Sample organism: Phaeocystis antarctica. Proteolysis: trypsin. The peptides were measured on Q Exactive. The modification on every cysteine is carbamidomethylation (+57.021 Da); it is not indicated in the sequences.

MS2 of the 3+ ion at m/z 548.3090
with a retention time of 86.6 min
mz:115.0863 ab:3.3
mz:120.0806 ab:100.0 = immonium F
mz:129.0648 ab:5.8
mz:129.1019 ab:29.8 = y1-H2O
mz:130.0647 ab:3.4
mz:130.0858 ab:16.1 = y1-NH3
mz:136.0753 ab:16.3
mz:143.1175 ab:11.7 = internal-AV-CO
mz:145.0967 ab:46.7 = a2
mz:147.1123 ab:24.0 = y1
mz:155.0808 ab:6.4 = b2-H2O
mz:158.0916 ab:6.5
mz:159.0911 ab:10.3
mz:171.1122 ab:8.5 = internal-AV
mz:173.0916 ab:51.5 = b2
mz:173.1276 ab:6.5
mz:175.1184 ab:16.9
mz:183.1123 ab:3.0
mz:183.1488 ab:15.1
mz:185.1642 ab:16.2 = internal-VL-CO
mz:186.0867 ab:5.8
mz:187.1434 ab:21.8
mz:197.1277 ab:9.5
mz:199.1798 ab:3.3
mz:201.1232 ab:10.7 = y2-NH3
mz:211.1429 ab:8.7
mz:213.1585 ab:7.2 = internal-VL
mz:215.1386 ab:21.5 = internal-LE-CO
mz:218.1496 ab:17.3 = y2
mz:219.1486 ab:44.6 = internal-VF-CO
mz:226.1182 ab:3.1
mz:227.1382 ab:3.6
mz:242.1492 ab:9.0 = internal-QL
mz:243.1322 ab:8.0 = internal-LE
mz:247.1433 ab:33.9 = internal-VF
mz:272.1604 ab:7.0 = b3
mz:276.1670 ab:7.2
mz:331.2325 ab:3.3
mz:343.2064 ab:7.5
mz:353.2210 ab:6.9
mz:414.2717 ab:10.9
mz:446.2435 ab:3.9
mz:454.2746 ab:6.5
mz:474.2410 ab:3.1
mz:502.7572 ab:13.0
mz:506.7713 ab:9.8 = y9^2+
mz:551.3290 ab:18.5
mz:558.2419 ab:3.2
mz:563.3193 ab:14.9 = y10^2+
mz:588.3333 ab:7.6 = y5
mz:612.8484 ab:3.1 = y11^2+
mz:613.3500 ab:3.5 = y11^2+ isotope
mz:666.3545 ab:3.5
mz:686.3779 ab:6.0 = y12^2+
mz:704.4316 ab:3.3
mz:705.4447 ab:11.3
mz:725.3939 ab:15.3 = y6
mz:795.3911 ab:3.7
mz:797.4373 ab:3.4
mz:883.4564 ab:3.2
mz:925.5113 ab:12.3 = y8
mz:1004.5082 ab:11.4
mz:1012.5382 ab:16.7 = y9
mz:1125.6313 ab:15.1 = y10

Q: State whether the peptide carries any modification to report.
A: No, none to report.

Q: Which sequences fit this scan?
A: TAVFVLSSLHQLEAK
Match confidence: secure

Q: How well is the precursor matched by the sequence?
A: -2.3 ppm, based on a calculated m/z of 548.3103.

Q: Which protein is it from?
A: RNA helicase (PANT1444_LOCUS2960, A0A7S0HC35), residues 109 to 123 (not unique: other genes encoding it, 1).

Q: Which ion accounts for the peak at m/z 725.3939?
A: The ion y6 accounts for m/z 725.3939: the last 6 residues (HQLEAK), charge 1+.

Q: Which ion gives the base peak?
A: The ion immonium F accounts for m/z 120.0806: the immonium ion of phenylalanine.